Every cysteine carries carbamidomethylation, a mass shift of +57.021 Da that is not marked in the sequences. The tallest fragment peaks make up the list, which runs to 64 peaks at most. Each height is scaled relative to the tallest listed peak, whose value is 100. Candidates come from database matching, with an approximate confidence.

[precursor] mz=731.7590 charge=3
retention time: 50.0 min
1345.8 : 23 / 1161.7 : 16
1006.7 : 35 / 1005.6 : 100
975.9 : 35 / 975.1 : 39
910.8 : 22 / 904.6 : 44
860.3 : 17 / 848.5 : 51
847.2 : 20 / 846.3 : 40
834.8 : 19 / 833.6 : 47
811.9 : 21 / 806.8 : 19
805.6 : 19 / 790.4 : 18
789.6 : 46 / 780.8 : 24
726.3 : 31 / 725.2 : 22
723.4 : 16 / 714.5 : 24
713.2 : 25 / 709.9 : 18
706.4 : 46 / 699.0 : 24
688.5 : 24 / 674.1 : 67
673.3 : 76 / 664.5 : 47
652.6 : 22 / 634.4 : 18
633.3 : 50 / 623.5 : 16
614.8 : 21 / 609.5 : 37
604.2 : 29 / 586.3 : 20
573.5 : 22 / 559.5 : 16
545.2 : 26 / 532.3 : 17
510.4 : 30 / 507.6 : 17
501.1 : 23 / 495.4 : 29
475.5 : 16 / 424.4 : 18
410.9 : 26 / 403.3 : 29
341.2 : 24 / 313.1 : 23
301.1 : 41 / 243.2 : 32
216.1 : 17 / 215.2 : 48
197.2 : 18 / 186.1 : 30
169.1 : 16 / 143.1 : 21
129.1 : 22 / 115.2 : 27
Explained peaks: none made
Call: no confident match

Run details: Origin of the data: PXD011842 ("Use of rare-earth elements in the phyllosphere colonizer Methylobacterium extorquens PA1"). Taxonomy: Methylorubrum extorquens PA1. Proteolytic enzyme: trypsin. Precursors were fragmented using HCD; instrument: Orbitrap Fusion. Fragment masses are of low resolution, good to about 0.5 m/z.